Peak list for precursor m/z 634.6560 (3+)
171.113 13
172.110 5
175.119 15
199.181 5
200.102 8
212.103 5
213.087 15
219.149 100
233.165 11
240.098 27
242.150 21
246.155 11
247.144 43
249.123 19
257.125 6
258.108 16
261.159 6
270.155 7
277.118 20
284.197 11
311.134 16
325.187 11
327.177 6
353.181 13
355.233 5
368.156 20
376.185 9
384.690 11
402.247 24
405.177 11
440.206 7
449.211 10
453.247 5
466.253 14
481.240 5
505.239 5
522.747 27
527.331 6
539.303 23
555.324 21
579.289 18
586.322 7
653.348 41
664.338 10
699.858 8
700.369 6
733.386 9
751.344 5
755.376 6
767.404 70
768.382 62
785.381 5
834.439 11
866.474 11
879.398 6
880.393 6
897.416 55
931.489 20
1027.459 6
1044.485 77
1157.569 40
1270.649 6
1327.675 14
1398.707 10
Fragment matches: 175.119 is y1 +R | 246.155 is y2 +A | 402.247 is y4 +GV | 539.303 is y5 +H | 270.155 is y5 2+ | 653.348 is y6 +N | 327.177 is y6 2+ | 384.690 is y7 2+ +N[+0.9840] | 897.416 is y8 +E | 449.211 is y8 2+ | 1044.485 is y9 +F | 522.747 is y9 2+ | 1157.569 is y10 +L | 579.289 is y10 2+ | 1270.649 is y11 +L | 1327.675 is y12 +G | 664.338 is y12 2+ | 1398.707 is y13 +A | 699.858 is y13 2+ | 247.144 is b2 +VF | 376.185 is b3 +E | 751.344 is y7-NH3 | 879.398 is y8-H2O | 880.393 is y8-NH3 | 440.206 is y8-H2O 2+ | 1027.459 is y9-NH3 | 755.376 is y14-NH3 2+ | 219.149 is a2 | 171.113 is int. GL | 200.102 is int. QA | 233.165 is int. LF-CO | 240.098 is int. EQ-H2O | 242.150 is int. AGL | 249.123 is int. FE-CO | 257.125 is int. QAG | 258.108 is int. EQ | 261.159 is int. LF | 277.118 is int. FE | 284.197 is int. GLL | 355.233 is int. AGLL | 405.177 is int. FEQ
Rank 1: VFEQAGLLFEN[+0.9840]NHGVAR [high, 98%]
PTMs: deamidation on N11
Calculated monoisotopic mass: 1900.9432 Da
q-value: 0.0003
Protein's organism: Cupriavidus metallidurans

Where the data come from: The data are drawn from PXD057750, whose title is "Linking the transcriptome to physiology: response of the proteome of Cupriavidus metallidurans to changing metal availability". Taxonomy: Cupriavidus metallidurans CH34. Sample details: medium: Tris-buffered mineral salt medium with sodium gluconate. Proteins were proteolysed with trypsin. Instrument = Orbitrap Exploris 480; fragmentation = HCD.